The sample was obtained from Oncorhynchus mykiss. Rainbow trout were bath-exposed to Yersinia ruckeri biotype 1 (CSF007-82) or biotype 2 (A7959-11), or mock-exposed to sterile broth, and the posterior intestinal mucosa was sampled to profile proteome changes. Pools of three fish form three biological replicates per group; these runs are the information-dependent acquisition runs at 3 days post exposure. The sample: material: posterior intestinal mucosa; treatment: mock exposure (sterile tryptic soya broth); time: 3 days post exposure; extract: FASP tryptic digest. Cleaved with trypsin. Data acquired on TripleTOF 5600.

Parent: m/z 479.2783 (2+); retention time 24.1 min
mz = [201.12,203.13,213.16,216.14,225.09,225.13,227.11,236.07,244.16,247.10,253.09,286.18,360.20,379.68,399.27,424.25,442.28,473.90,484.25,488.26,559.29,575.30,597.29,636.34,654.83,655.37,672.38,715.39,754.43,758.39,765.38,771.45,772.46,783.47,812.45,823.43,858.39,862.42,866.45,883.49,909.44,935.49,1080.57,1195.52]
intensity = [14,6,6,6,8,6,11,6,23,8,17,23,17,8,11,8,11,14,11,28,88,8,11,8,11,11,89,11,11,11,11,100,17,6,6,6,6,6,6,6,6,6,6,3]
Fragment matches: b3 (286.18); y3 (360.20); y4 (488.26); y5 (559.29); b7 (655.37); y6 (672.38); y7-NH3 (754.43); y7 (771.45)
Match: SVVLAQGQR, probability 99%
Mass error: +1.8 ppm
Explained intensity: 53%
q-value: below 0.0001
Neutral mass: 956.542 Da
Residues whose order the peaks leave open: S1-V2, Q8-R9